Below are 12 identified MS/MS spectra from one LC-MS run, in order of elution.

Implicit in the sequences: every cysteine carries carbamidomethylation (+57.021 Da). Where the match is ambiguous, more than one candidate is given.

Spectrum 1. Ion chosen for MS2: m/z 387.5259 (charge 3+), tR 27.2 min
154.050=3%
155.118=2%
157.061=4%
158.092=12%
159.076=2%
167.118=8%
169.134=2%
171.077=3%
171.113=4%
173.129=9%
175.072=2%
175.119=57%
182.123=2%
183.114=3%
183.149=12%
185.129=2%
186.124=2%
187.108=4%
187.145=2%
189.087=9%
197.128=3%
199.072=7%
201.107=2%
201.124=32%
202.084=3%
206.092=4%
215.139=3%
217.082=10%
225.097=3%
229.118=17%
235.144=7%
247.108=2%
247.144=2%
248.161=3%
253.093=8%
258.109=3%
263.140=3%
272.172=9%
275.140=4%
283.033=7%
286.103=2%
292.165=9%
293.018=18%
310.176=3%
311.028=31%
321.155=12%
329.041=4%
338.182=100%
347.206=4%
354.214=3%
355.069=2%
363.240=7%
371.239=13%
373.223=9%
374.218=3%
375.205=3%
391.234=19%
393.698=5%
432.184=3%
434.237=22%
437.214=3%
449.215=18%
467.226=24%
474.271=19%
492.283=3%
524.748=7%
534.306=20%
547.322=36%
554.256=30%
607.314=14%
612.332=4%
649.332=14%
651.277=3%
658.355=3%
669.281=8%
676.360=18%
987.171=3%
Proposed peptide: LSSSHDYPVR [95%]
Modifications: none; Error: -5.4 ppm; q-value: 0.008; Measured neutral mass: 1159.556 Da
Peak labels: y_1-NH3 = 158.09; a_2 = 173.13; y_1 = 175.12; b_2-H2O = 183.11; y_3^2 = 186.12; b_2 = 201.12; y_3-NH3 = 354.21; y_3 = 371.24; y_6^2 = 393.70; y_7^2 = 437.21; y_4 = 534.31; y_5 = 649.33

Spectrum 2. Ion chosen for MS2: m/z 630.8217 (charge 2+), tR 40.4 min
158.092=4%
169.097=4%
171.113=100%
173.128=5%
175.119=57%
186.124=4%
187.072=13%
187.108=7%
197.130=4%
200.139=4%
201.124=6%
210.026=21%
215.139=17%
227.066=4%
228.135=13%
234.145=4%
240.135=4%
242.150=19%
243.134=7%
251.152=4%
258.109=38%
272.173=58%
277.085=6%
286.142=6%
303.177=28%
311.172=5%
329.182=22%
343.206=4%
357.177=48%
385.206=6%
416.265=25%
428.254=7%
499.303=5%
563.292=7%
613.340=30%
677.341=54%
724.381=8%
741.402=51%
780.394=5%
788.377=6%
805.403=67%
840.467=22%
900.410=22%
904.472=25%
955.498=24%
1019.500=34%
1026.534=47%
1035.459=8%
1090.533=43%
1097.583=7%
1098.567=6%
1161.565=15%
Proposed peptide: VAADVQNM(ox)LQR [99%]
Modifications: oxidation on M8; Error: -0.3 ppm; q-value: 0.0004; Measured neutral mass: 1259.629 Da
Peak labels: y_1-NH3 = 158.09; b_2 = 171.11; y_1 = 175.12; int AD = 187.07; int VQ-CO = 200.14; int VQ = 228.14; b_3 = 242.15; int AAD = 258.11; int ADV = 286.14; y_2 = 303.18; a_4 = 329.18; b_4 = 357.18; y_3 = 416.27; y_4-CH4SO = 499.30; y_4 = 563.29; y_5-CH4SO = 613.34; y_5 = 677.34; y_6-CH4SO = 741.40; y_6-NH3 = 788.38; y_6 = 805.40; y_7-CH4SO = 840.47; y_7 = 904.47; y_8-CH4SO = 955.50; y_8 = 1019.50; y_9-CH4SO = 1026.53; y_9 = 1090.53; y_10 = 1161.57

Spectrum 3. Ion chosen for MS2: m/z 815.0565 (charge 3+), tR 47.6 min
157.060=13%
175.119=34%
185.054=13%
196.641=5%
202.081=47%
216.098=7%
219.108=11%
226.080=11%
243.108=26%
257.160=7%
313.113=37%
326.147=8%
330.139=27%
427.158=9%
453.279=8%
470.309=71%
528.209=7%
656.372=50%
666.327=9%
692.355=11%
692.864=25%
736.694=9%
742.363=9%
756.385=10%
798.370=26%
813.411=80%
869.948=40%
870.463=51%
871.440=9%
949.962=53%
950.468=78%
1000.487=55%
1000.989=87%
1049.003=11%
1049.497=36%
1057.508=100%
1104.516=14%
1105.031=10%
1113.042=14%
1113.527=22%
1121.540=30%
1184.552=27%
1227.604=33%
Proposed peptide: SNQNTCINQRPTCNVGEPVVR [99%]
Modifications: only the fixed ones; Error: -0.6 ppm; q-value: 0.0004; Measured neutral mass: 2442.148 Da
Peak labels: y_1 = 175.12; b_2-NH3 = 185.05; b_2 = 202.08; int NT = 216.10; int NQ = 243.11; y_2-NH3 = 257.16; b_3-NH3 = 313.11; b_3 = 330.14; b_4-NH3 = 427.16; y_4-NH3 = 453.28; y_4 = 470.31; b_5-NH3 = 528.21; y_6 = 656.37; y_12^2 = 692.36; y_13^2 = 756.39; y_14^2 = 813.41; y_15^2 = 869.95; y_16^2 = 949.96; y_16^2 13C = 950.47; y_17^2 = 1000.49; y_17^2 13C = 1000.99; y_18-NH3^2 = 1049.00; y_18^2 = 1057.51; y_10-NH3 = 1113.53; y_19^2 = 1121.54; y_11 = 1227.60

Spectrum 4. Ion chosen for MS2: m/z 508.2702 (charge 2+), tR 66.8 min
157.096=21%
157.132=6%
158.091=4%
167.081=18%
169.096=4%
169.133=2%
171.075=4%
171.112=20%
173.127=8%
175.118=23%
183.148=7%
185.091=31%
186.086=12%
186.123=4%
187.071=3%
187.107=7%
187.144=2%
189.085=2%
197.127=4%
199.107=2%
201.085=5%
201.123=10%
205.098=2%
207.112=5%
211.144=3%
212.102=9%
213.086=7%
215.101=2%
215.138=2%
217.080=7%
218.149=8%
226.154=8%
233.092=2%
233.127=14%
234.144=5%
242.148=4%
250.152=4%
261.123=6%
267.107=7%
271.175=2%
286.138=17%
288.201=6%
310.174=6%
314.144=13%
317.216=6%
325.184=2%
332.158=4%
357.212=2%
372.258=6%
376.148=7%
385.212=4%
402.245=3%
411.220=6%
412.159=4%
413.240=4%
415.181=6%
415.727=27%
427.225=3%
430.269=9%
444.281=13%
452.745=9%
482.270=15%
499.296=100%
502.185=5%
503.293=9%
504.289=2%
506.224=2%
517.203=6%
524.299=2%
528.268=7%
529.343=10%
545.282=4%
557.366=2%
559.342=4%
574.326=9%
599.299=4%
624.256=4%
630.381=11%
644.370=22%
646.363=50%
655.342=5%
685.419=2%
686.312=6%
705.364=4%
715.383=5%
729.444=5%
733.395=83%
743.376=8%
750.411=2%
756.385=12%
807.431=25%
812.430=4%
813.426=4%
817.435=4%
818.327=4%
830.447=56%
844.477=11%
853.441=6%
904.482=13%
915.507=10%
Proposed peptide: GGAPSFPNLR [98%]
Modifications: none; Error: +1.1 ppm; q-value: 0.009; Measured neutral mass: 1014.526 Da
Peak labels: int PS-CO = 157.10; a_3 = 158.09; int PS-H2O = 167.08; int AP = 169.10; y_1 = 175.12; int PS = 185.09; b_3 = 186.09; int PN = 212.10; y_2-NH3 = 271.18; y_2 = 288.20; int PNL = 325.18; int PSF = 332.16; y_3 = 402.25; y_7^2 = 415.73; y_4-NH3 = 482.27; y_4 = 499.30; y_5 = 646.36; y_6-H2O = 715.38; y_6 = 733.40; y_7-H2O = 812.43; y_7-NH3 = 813.43; y_7 = 830.45

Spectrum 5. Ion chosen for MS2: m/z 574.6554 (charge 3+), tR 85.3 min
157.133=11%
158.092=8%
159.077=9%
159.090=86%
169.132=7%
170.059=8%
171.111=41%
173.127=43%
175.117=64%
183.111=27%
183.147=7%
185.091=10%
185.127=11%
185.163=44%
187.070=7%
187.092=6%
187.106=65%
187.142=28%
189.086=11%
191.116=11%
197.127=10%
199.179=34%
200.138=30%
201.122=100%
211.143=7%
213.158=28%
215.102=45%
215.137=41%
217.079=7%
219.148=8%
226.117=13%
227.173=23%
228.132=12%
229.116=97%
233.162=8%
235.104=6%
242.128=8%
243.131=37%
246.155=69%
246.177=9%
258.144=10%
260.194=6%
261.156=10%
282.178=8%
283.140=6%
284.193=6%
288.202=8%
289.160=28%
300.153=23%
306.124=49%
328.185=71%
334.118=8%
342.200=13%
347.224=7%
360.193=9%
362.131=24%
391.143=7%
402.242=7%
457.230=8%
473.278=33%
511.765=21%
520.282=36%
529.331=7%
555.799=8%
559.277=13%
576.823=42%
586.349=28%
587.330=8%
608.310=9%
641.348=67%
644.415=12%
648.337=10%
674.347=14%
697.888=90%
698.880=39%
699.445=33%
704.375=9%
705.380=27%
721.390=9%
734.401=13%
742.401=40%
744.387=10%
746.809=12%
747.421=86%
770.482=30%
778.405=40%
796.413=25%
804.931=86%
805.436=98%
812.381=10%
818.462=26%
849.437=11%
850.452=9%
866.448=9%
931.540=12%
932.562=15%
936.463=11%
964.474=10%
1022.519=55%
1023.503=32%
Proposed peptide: IDVIEIPLRNPSEAR [99%]
Modifications: none; Error: -1.6 ppm; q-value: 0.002; Measured neutral mass: 1720.944 Da
Peak labels: y_1-NH3 = 158.09; y_1 = 175.12; a_2 = 201.12; b_2 = 229.12; y_2 = 246.16; b_3 = 328.19; int VIE = 342.20; y_9-NH3^2 = 511.77; y_9^2 = 520.28; y_5 = 559.28; y_10^2 = 576.82; y_11^2 = 641.35; y_12^2 = 697.89; y_13^2 = 747.42; y_14-NH3^2 = 796.41; y_14^2 = 804.93; y_14^2 13C = 805.44; y_9-NH3 = 1022.52

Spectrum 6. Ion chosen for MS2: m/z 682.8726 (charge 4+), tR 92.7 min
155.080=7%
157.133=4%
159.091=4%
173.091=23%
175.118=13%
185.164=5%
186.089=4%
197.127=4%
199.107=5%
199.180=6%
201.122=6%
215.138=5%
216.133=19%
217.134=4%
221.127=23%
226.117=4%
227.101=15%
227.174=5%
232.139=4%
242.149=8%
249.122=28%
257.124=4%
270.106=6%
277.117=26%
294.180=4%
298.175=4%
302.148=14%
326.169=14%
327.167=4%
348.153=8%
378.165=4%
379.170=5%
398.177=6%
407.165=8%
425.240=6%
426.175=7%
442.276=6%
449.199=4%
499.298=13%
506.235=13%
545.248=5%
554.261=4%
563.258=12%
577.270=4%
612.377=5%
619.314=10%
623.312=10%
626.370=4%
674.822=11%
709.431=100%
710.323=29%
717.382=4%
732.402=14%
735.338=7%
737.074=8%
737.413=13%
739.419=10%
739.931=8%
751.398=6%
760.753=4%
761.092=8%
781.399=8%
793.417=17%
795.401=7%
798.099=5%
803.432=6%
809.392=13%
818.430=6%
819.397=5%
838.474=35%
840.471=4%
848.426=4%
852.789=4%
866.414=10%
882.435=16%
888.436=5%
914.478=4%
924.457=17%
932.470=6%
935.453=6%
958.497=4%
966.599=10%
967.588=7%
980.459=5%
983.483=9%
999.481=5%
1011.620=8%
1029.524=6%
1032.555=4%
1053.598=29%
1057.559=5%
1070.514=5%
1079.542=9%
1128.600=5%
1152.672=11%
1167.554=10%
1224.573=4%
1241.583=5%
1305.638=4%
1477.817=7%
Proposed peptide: ATFEAPGDHVILPEVVSKEPLGPAVR [99%]
Modifications: none; Error: +0.6 ppm; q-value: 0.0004; Measured neutral mass: 2727.461 Da
Peak labels: b_2-H2O = 155.08; b_2 = 173.09; y_1 = 175.12; int APG = 226.12; int PGD = 270.11; y_6-NH3^2 = 298.18; b_3-H2O = 302.15; int PEV = 326.17; int FEA = 348.15; int TFE = 378.17; int PGDH = 407.17; int PEVV = 425.24; y_4 = 442.28; b_4 = 449.20; y_5 = 499.30; int PGDHV = 506.24; y_6 = 612.38; int PGDHVI = 619.31; y_12^2 = 626.37; y_7 = 709.43; y_21^3 = 737.07; y_21^3 13C = 737.41; y_14^2 = 739.42; y_22^3 = 760.75; y_22^3 13C = 761.09; y_8 = 838.47; y_24^3 = 852.79; y_10 = 1053.60; y_11 = 1152.67; y_14 = 1477.82

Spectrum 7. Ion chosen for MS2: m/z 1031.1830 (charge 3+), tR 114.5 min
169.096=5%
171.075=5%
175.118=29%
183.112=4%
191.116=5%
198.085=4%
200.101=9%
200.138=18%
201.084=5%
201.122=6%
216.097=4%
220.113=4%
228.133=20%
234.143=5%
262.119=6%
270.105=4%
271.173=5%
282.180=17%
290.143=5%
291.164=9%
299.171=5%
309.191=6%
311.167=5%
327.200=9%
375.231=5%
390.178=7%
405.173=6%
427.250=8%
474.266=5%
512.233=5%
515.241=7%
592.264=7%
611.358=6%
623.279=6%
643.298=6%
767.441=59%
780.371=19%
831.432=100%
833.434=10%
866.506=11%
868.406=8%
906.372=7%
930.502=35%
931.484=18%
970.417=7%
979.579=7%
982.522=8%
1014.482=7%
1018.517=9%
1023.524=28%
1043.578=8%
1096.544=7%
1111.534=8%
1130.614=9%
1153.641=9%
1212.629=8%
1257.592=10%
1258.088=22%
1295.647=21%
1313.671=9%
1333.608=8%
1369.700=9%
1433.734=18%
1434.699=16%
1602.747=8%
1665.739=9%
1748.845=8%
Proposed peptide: QVVNSQQTNEGLNFVDTSSLVPM(ox)IAIDR [90%]
Modifications: oxidation on M23; Error: -0.6 ppm; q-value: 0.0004; Measured neutral mass: 3090.527 Da
Peak labels: y_1 = 175.12; a_2 = 200.14; b_2 = 228.13; y_2 = 290.14; b_3-H2O = 309.19; b_3 = 327.20; y_4 = 474.27; y_7-CH4SO = 767.44; y_7 = 831.43; y_8-CH4SO = 866.51; b_8-NH3 = 868.41; y_8 = 930.50; y_9 = 1043.58; y_10 = 1130.61; y_13 = 1433.73

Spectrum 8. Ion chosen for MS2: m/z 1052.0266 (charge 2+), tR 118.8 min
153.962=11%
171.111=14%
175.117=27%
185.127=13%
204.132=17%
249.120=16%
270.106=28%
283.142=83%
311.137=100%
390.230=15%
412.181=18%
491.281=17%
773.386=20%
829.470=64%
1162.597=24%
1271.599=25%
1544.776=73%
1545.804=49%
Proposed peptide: FYFTPGDLGFEPIQTSVGK [90%]
Modifications: none; Error: +1.2 ppm; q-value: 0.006; Measured neutral mass: 2102.039 Da
Peak labels: int LG = 171.11; y_2 = 204.13; int FT = 249.12; int PGD = 270.11; a_2 = 283.14; b_2 = 311.14; y_4 = 390.23; int YFT = 412.18; y_5 = 491.28; y_8 = 829.47; y_11 = 1162.60; y_15 = 1544.78

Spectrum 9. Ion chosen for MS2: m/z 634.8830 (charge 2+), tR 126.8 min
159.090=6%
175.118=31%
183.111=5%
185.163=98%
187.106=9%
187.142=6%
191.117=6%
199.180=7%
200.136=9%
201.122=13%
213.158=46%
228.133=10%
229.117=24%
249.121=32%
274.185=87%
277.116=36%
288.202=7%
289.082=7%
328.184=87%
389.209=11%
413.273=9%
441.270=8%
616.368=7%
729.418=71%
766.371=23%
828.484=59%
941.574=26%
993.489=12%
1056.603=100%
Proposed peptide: VIDLVNLLDVR [98%]
Modifications: none; Error: +1.1 ppm; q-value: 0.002; Measured neutral mass: 1267.751 Da
Peak labels: y_1 = 175.12; a_2 = 185.16; int NL-CO = 200.14; int ID-CO = 201.12; b_2 = 213.16; int NL = 228.13; int ID = 229.12; y_2 = 274.19; b_3 = 328.18; y_3 = 389.21; a_4 = 413.27; b_4 = 441.27; y_6 = 729.42; y_7 = 828.48; y_8 = 941.57; y_9 = 1056.60

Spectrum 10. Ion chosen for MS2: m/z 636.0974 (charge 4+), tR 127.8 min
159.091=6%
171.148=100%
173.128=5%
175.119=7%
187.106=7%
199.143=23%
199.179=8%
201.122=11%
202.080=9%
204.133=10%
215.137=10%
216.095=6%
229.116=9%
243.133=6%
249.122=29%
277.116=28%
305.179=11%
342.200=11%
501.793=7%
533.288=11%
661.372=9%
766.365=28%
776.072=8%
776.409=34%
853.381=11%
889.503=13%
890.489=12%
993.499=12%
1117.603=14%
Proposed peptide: VVSNGTENHLFLLDLIDKDITGK [90%]
Modifications: none; Error: +4.7 ppm; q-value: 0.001; Measured neutral mass: 2540.360 Da
Peak labels: a_2 = 171.15; y_2-NH3 = 187.11; b_2 = 199.14; y_4-NH3^2 = 201.12; int SN = 202.08; y_2 = 204.13; int IT = 215.14; int LD = 229.12; y_3 = 305.18; int LLD = 342.20; y_9^2 = 501.79; y_5 = 533.29; y_7 = 776.41; y_10 = 1117.60

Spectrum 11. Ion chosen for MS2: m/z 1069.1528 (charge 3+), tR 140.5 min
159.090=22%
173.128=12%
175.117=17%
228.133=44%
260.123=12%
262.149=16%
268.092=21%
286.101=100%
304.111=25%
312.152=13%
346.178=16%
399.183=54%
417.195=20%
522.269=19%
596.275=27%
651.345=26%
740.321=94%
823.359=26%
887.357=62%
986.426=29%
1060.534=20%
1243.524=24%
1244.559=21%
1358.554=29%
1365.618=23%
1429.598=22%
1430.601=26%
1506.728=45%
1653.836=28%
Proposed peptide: DSTIWWTSAAESIQSLADGEAVM(ox)GSSYNGR [90%]
Modifications: oxidation on M23; Error: +1.9 ppm; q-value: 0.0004; Measured neutral mass: 3204.437 Da
Peak labels: imm W = 159.09; y_1 = 175.12; int TSA = 260.12; b_3-H2O = 286.10; b_3 = 304.11; y_3 = 346.18; b_4-H2O = 399.18; b_4 = 417.20; y_5 = 596.28; y_7 = 740.32; y_8-CH4SO = 823.36; y_8 = 887.36; y_9 = 986.43; y_12 = 1243.52; y_13 = 1358.55; y_14 = 1429.60; y_14 13C = 1430.60

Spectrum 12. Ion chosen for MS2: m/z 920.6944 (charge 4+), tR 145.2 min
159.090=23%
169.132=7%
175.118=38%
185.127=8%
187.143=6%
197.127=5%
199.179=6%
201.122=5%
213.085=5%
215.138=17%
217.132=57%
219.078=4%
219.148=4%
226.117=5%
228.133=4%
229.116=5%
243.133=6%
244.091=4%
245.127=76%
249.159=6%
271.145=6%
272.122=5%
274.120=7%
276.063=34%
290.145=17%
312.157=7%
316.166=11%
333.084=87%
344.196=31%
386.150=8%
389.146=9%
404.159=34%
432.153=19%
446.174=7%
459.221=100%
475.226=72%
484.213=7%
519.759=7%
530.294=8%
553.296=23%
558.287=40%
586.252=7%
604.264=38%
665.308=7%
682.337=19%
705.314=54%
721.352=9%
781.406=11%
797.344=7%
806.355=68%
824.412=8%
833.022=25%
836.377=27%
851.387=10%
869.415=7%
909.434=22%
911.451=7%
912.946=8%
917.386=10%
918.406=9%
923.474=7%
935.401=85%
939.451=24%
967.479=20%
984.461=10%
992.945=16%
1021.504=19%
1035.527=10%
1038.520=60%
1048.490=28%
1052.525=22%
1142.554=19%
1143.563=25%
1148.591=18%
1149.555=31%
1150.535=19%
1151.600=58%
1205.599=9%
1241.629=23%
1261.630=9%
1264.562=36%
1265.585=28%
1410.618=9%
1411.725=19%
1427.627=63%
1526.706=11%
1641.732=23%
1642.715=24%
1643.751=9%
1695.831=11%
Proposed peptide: VPLDNLEWALICDGVPFVDVYDTLETTEGQDR [99%]
Modifications: only the fixed ones; Error: +2.3 ppm; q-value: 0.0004; Measured neutral mass: 3678.748 Da
Peak labels: imm W = 159.09; a_2 = 169.13; y_1 = 175.12; int AL = 185.13; int TL-CO = 187.14; b_2 = 197.13; int LD-CO = 201.12; int TL = 215.14; int PF-CO = 217.13; int NL = 228.13; int LD = 229.12; int LE = 243.13; int QD = 244.09; int PF = 245.13; int DGV = 272.12; int IC = 274.12; int CD = 276.06; y_2 = 290.15; int CDG = 333.08; int VPF = 344.20; int ICD = 389.15; int CDGV = 432.15; int PFVD = 459.22; y_4 = 475.23; int PLDNL = 553.30; int PFVDV = 558.29; y_5-H2O = 586.25; y_5 = 604.26; int PLDNLE = 682.34; y_6 = 705.31; int PFVDVY = 721.35; b_7 = 781.41; y_7 = 806.36; y_8-H2O = 917.39; y_8 = 935.40; b_8 = 967.48; y_17-NH3^2 = 984.46; y_17^2 = 992.95; b_9-NH3 = 1021.50; b_9 = 1038.52; y_9 = 1048.49; y_10 = 1149.56; b_10 = 1151.60; y_11 = 1264.56; y_12-NH3 = 1410.62; y_12 = 1427.63; y_13 = 1526.71; y_14 = 1641.73; b_15 = 1695.83

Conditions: Digestion was done with trypsin. Spectrometer: Q Exactive.